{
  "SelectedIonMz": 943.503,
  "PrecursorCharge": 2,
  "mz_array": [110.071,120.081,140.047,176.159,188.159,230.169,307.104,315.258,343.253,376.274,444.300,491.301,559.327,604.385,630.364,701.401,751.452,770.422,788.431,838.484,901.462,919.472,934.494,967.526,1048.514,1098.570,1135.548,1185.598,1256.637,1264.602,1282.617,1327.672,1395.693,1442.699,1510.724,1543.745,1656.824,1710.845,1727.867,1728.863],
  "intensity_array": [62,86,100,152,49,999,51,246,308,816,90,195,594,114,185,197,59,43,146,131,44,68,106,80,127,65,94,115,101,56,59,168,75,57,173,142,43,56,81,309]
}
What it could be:
  [+229.1629]-ITDAASMESFIDK[+229.1629] - 99%
Elemental formula: C77[13C]8H138N16[15N]2O27S
Calculated mass: 1884.9909 Da
Explained intensity: 86%
Bond coverage: 12 of 12
From protein: Uncharacterized protein (NEMVEDRAFT_v1g213259, A7SJL2)
Location: 204-216
Measured neutral mass: 1884.991 Da
Peak identities: 120.081 -> Imm-F | 230.169 -> cleaved tag | 315.258 -> a1 | 343.253 -> b1 | 376.274 -> y1 | 444.300 -> b2 | 491.301 -> y2 | 559.327 -> b3 | 604.385 -> y3 | 630.364 -> b4 | 701.401 -> b5 | 751.452 -> y4 | 770.422 -> b6-H2O | 788.431 -> b6 | 838.484 -> y5 | 901.462 -> b7-H2O | 919.472 -> b7 | 934.494 -> prec-H2O++ | 967.526 -> y6 | 1048.514 -> b8 | 1098.570 -> y7 | 1135.548 -> b9 | 1185.598 -> y8 | 1256.637 -> y9 | 1264.602 -> b10-H2O | 1282.617 -> b10 | 1327.672 -> y10 | 1395.693 -> b11 | 1442.699 -> y11 | 1510.724 -> b12 | 1543.745 -> y12

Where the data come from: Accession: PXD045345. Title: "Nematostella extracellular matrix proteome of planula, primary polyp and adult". Sample: Nematostella vectensis. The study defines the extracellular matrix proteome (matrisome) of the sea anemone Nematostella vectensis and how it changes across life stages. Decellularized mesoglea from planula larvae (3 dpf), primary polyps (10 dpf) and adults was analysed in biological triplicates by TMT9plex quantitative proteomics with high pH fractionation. The sample: material: decellularized mesoglea (extracellular matrix). Proteolysis was carried out with trypsin. Acquisition was done on Q Exactive.